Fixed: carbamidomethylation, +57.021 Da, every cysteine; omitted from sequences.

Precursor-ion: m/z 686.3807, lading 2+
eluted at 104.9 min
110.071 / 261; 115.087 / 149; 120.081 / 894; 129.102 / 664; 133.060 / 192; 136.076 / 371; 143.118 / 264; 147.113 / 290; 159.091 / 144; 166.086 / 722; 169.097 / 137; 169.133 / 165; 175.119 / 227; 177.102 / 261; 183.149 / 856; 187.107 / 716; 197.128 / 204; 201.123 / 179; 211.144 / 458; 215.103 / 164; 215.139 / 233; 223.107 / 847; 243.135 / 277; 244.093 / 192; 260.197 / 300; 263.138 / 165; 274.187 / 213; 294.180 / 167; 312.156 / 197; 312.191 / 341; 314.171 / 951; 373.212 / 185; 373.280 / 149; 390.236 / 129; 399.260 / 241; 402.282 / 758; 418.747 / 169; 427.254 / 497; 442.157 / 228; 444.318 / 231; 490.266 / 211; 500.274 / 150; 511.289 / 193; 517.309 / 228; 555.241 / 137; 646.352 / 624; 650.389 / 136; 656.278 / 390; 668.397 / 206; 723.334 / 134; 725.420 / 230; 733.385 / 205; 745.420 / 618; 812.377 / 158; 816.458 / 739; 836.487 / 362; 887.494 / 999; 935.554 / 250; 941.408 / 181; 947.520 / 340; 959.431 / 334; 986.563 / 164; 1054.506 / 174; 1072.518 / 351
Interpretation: DVPLTIKDPAVGF - near certain, 99%
Modified residues: none
Chemical formula: C64H102N14O19
Calculated mass: 1370.7446 Da
Bond coverage: 7 of 12
Protein's organism: Bos taurus
Residues whose order the peaks leave open: D1-V2, T5-I6, K7-D8, P9-V11
Peak labels: 120.08 -> Imm-F; 223.11 -> y2; 166.09 -> y1; 187.11 -> a2; 312.19 -> internal-PLT; 947.52 -> y9; 490.27 -> y5; 668.40 -> internal-PLTIKD; 733.39 -> y7; 312.16 -> b3; 294.18 -> internal-PLT-H2O; 215.10 -> b2

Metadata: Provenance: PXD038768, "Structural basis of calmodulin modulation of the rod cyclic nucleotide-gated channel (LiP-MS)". Derived from Bos taurus. The sample: material: rod outer segment membranes. Digest: trypsin. The fragmentation method was HCD, and the measurements were made on Orbitrap Exploris 480.